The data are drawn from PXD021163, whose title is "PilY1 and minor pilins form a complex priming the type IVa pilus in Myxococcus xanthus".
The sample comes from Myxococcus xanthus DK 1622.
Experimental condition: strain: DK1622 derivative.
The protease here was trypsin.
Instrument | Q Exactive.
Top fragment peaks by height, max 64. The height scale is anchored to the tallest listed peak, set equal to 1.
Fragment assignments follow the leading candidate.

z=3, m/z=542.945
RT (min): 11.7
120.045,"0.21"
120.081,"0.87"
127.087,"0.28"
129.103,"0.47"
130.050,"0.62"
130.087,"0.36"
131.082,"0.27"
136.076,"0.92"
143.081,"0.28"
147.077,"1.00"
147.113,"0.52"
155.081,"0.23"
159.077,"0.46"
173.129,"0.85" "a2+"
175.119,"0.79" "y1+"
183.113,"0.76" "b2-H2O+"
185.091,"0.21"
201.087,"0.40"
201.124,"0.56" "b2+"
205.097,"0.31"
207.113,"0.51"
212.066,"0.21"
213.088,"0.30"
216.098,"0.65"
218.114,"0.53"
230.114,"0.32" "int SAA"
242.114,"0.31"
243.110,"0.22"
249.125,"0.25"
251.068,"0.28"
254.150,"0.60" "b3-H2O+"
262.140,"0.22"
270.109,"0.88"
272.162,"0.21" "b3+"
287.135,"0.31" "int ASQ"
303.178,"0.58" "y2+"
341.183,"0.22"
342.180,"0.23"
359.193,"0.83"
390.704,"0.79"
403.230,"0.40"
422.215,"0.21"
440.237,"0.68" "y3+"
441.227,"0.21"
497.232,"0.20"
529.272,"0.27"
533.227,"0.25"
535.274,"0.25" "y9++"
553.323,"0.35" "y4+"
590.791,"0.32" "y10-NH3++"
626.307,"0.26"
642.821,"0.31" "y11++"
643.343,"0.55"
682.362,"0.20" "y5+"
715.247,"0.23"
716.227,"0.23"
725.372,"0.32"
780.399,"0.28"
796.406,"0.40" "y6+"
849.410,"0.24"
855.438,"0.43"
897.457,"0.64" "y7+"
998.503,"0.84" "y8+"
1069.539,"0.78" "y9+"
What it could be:
1. LSAASQATTNELHQR 99%
Mods: none
Monoisotopic mass: 1625.8121 Da
Matched intensity: 35%
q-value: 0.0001
Protein match: Tetratricopeptide repeat protein (MXAN_4590, Q1D3L5)
Protein's organism: Myxococcus xanthus
Residues the ladder does not order: L1-S2, S5-Q6